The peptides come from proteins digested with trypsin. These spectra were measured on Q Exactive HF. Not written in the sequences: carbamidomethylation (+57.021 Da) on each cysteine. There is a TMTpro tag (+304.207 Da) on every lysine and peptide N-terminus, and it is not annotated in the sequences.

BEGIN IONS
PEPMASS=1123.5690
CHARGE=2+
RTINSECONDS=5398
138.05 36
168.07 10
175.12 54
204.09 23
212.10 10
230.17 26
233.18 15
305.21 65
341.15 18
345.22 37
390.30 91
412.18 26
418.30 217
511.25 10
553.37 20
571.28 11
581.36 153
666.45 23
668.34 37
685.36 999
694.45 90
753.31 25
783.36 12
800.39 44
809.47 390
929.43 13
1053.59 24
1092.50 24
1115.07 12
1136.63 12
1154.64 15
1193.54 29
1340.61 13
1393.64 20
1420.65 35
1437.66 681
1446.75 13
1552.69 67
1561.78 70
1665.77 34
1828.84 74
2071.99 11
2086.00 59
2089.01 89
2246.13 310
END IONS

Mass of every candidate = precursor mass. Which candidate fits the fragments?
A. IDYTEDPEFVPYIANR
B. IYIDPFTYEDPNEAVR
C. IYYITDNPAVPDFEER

Answer: B (IYIDPFTYEDPNEAVR). Matches among the b and y ions: 4 for A, 20 for B and 6 for C.

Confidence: 99%
Ions assigned: 685.36 [y_6+], 1437.66 [y_12+], 809.47 [b_4+], 2246.13 [precursor+], 418.30 [b_1+], 581.36 [b_2+], 390.30 [a_1+], 694.45 [b_3+], 1828.84 [y_15+], 1561.78 [b_10+], 1552.69 [y_13+], 305.21 [whole tag], 175.12 [y_1+], 800.39 [y_7+], 668.34 [y_6-NH3+], 345.22 [y_3+], 1420.65 [y_12-NH3+], 1665.77 [y_14+], 1193.54 [y_10+], 412.18 [int(PNEA)], 753.31 [int(PFTYED)], 1053.59 [b_6+], 1092.50 [y_9+], 666.45 [a_3+], 553.37 [a_2+], 341.15 [int(PNE)], 1154.64 [b_7+], 1446.75 [b_9+], 1340.61 [y_11+], 929.43 [y_8+], 1136.63 [b_7-H2O+], 783.36 [y_7-NH3+], 571.28 [y_5-NH3+], 511.25 [int(PNEAV)], 212.10 [int(PN)]